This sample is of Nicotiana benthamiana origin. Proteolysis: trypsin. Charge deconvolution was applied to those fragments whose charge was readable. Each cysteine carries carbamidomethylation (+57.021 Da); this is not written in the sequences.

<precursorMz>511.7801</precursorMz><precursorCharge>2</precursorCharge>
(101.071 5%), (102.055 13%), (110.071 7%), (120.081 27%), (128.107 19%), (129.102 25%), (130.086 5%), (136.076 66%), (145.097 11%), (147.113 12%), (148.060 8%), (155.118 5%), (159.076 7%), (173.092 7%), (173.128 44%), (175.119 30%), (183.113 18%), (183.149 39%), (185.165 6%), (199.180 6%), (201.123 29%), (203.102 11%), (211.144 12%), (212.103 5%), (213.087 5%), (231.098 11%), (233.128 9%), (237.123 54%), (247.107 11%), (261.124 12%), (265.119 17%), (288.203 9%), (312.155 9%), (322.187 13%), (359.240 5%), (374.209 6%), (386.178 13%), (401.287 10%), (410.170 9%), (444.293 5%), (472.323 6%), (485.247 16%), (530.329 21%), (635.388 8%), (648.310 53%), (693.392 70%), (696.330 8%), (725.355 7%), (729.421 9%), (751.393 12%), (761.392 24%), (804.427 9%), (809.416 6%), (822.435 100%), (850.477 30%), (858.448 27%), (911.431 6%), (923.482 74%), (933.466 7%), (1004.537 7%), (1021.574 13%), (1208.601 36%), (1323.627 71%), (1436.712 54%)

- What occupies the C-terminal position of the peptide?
  Arginine (R)

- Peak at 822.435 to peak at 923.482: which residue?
  The residue mass of threonine (T) is 101.048, which matches the gap of 101.047.

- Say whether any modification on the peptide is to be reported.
  No.

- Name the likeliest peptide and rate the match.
  VTEYEIIR - high

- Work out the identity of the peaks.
  m/z 175.119: y1
m/z 288.203: y2
m/z 401.287: y3
m/z 530.329: y4
m/z 693.392: y5
m/z 822.435: y6
m/z 923.482: y7
m/z 201.123: b2
m/z 804.427: y6-H2O
m/z 183.113: b2-H2O
m/z 312.155: b3-H2O
m/z 173.128: a2
m/z 102.055: imm E
m/z 136.076: imm Y

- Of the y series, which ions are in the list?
  y1, y2, y3, y4, y5, y6 and y7.

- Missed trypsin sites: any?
  No site was missed.